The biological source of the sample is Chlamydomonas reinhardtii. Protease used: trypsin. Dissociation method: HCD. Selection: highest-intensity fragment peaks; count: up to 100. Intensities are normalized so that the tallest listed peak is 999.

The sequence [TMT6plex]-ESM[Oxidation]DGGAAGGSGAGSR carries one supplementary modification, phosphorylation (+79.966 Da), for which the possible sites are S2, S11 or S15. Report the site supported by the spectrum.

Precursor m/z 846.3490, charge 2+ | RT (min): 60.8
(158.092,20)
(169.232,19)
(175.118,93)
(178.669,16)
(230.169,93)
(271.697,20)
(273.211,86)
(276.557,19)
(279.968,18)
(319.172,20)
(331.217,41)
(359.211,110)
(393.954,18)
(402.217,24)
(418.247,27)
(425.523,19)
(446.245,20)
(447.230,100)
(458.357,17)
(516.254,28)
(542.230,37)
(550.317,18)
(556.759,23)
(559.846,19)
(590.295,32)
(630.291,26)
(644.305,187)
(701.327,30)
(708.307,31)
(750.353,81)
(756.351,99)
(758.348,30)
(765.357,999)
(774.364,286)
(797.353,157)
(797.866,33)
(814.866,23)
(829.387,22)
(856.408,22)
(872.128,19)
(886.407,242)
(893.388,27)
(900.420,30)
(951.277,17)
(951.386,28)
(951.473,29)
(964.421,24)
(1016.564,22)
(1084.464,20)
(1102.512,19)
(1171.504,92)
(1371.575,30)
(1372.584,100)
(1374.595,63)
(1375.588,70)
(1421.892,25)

Modification at S11 explains y3 at 319.172 and y5 at 447.230; modification at S15 does not. Evidence: b4 at 708.307, b7 at 893.388 and b8 at 964.421. Fits S11. Does not fit S2. Localized to S11: [TMT6plex]-ESM[Oxidation]DGGAAGGS[Phospho]GAGSR.

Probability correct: 0.99
Fragment annotation: y1-NH3 at 158.092 | y1 at 175.118 | tag ion at 230.169 | y3 at 319.172 | a1 at 331.217 | b1 at 359.211 | a2 at 418.247 | b2 at 446.245 | y5 at 447.230 | y6-H3PO4 at 516.254 | y8-H3PO4 at 630.291 | b4-CH4SO at 644.305 | y9-H3PO4 at 701.327 | b4 at 708.307 | b6-CH4SO at 758.348 | p-H3PO4(2+) at 797.353 | y11-H3PO4 at 829.387 | y12-H3PO4 at 886.407 | b7 at 893.388 | b8-CH4SO at 900.420 | b8 at 964.421